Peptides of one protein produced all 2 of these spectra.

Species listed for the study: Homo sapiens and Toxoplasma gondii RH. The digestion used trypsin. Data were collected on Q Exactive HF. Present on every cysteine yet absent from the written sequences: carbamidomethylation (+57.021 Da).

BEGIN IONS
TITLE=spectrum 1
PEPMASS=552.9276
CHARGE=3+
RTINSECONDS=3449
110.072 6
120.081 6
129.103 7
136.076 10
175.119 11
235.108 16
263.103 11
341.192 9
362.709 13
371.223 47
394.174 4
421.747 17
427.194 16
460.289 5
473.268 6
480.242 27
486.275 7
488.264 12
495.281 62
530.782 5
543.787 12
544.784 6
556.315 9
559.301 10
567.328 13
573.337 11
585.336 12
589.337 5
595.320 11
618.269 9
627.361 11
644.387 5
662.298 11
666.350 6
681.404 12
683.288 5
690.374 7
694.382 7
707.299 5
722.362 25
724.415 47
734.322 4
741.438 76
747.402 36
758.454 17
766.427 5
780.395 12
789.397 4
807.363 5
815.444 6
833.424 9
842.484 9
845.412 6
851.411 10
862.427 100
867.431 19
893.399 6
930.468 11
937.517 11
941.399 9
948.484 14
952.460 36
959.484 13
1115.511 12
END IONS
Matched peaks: y3 341.19; y4 488.26; y5 559.30; y6 722.36; y7 851.41; y8 952.46; y9 1115.51; y1-H2O 129.10; y11-NH3++ 662.30; b4-H2O 427.19; immonium H 110.07; immonium F 120.08; immonium Y 136.08
Likeliest peptide: QSTQPYTEYAFHGK
How sure: almost certain
Next best: -

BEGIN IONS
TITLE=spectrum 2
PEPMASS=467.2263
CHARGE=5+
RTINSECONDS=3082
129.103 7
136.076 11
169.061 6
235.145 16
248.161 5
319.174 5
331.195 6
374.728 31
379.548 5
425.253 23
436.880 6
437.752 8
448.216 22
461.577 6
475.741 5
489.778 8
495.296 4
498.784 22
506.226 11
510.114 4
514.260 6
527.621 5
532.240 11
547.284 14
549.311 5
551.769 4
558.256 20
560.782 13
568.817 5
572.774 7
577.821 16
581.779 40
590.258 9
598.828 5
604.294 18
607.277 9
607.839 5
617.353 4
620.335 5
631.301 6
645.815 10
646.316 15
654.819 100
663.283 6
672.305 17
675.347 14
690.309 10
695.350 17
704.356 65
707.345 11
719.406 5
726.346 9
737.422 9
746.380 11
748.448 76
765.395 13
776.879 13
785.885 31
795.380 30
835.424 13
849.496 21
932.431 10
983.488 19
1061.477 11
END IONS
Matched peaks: y2 248.16; y4 514.26; y6 726.35; y8 983.49; y9++ 560.78; y10++ 604.29; y11++ 654.82; y11+++ 436.88; y12++ 704.36; y13++ 785.89; y14++ 835.42; b6 532.24; b7 663.28; y1-H2O 129.10; y9-H2O++ 551.77; y11-H2O++ 645.82; y11-NH3++ 646.32; y12-H2O++ 695.35; y13-H2O++ 776.88; b15-NH3++ 795.38; immonium Y 136.08
Likeliest peptide: TAASSNMVYVTSHTRPDHETK
How sure: almost certain
Next best: -

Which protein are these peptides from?
EGF family domain-containing protein (BN1205_013540, A0A125YRE7, Toxoplasma gondii).

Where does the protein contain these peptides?
QSTQPYTEYAFHGK (253-266), TAASSNMVYVTSHTRPDHETK (375-395).

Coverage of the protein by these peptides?
35 of 1148 residues covered (3%).